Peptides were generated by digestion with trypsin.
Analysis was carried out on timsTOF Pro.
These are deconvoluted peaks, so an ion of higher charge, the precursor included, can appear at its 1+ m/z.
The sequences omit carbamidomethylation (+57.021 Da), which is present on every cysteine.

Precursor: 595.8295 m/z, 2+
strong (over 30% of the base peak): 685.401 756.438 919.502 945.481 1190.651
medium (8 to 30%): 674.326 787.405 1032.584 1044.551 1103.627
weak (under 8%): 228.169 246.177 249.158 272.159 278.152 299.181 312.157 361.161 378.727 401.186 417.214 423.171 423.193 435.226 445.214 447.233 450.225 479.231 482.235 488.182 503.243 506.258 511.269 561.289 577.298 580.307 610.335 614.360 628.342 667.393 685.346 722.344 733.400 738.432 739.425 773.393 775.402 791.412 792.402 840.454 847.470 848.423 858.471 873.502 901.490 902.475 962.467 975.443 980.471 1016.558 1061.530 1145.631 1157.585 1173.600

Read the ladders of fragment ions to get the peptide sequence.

The neutral mass is 1189.644 Da for the 2+ precursor at m/z 595.8295.

y ions: C-terminus first, starting mass water plus a proton (19.018):
y ion 614.360: +595.342 = a gap of unknown composition
y ion 685.401: +71.041 = A
y ion 756.438: +71.037 = A
y ion 919.502: +163.064 = Y
y ion 1032.584: +113.082 = L/I
y ion 1103.627: +71.043 = A
What remains between the final y ion and the whole peptide (MH+)? 87.02 = S

b ions, from the N-terminus, starting at a proton (1.007):
b ion 272.159: +271.152 = a gap of unknown composition
b ion 435.226: +163.067 = Y
b ion 506.258: +71.032 = A
b ion 577.298: +71.040 = A
b ion 733.400: +156.102 = R
b ion 945.481: +212.081 = maybe D + P; order not shown
b ion 1044.551: +99.070 = V
Last b ion to MH+ minus water: 128.09 = K

Putting the steps together: SALYAAR<gap 212.081>VK. This is not a full sequence. Read L as L or I.

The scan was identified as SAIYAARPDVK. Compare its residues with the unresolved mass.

212.081: PD, 212.080 by calculation
Whole peptide: calculated 1189.646 Da, measured 1189.644.

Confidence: 0.99
Annotated peaks: 919.502: y8, 1190.651: p, 756.438: y7, 945.481: b9, 685.401: y6, 1032.584: y9, 1103.627: y10, 1044.551: b10, 733.400: b7, 272.159: b3, 614.360: y5, 901.490: y8-H2O, 902.475: y8-NH3, 506.258: b5, 1016.558: a10, 435.226: b4, 228.169: y2-H2O, 738.432: y7-H2O, 312.157: internal PDV, 378.727: y7(2+), 577.298: b6, 417.214: b4-H2O, 299.181: internal AAR, 667.393: y6-H2O